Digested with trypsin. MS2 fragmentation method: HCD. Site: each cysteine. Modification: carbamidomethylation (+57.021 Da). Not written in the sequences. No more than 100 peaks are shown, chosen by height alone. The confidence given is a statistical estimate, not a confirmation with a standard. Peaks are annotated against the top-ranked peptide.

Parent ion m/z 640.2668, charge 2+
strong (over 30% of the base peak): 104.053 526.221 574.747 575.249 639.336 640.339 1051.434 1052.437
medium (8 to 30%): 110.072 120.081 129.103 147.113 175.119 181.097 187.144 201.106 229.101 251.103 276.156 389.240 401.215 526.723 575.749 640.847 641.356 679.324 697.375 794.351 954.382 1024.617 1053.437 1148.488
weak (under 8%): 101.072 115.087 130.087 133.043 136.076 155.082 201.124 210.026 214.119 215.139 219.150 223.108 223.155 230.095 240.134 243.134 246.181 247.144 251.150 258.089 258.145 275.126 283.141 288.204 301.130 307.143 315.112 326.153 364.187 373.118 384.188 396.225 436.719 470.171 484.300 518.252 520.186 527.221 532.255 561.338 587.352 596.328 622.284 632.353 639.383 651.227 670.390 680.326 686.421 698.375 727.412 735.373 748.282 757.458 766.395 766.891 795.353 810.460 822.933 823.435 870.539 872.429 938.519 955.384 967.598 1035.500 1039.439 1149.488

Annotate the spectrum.
104.053 immonium M
120.081 immonium F
133.043 immonium C(cam)
175.119 y1
201.106 a2
229.101 b2
230.095 internal-PC-CO
258.089 internal-PC
326.153 b3
373.118 internal-PCD
384.188 y3-NH3
401.215 y3
470.171 internal-PPCD
520.186 internal-PCDF
526.221 y8²⁺
526.723 y8²⁺ 13C
527.221 y8²⁺ 13C2
532.255 y4
574.747 y9²⁺
575.249 y9²⁺ 13C
575.749 y9²⁺ 13C2
651.227 internal-PCDFM
679.324 y5
680.326 y5 13C
748.282 b6
794.351 y6
795.353 y6 13C
954.382 y7
955.384 y7 13C
1051.434 y8
1052.437 y8 13C
1053.437 y8 13C2
1148.488 y9
1149.488 y9 13C

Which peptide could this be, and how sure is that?
* MPPCDFMPER: 99%

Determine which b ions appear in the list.
b2, b3 and b6.

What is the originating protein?
Alanine--glyoxylate aminotransferase 2, mitochondrial (AGXT2, Q9BYV1), residues 48 to 57.